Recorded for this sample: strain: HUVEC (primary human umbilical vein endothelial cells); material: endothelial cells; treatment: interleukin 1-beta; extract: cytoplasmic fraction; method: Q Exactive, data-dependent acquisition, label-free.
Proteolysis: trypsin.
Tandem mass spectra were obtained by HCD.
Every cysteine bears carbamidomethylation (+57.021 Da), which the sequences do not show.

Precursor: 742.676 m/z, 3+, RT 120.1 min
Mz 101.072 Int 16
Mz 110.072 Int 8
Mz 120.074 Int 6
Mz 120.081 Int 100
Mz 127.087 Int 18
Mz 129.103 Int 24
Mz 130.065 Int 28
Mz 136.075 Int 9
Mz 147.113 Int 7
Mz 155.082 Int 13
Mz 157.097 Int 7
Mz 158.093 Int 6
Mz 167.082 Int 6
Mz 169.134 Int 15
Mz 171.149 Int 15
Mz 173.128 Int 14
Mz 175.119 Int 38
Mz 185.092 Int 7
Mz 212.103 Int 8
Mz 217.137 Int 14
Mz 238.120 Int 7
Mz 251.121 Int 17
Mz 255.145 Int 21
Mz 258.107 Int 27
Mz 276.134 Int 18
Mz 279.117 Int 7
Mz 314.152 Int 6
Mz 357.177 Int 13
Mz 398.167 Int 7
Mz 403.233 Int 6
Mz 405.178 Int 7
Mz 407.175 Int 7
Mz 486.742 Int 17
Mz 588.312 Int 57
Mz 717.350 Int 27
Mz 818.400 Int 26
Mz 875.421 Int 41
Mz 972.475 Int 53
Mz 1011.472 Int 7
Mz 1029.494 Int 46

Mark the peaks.
175.12,y1
403.23,y3
588.31,y5
717.35,y6
818.40,y7
875.42,y8
972.48,y9
486.74,y9++
1029.49,y10
279.12,b2
407.18,b3
158.09,y1-NH3
251.12,a2
127.09,int GP-CO
155.08,int GP
212.10,int GPG
258.11,int QE
276.13,int FQ
357.18,int QEV
405.18,int FQE
101.07,immonium Q
120.08,immonium F

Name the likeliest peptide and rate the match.
MFQEVSAADAFGPGTEGQVER
Assignment confidence: 99%

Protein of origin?
Interleukin-6 receptor subunit beta (IL6ST, P40189), residues 867 to 887.

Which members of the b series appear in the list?
b2 and b3.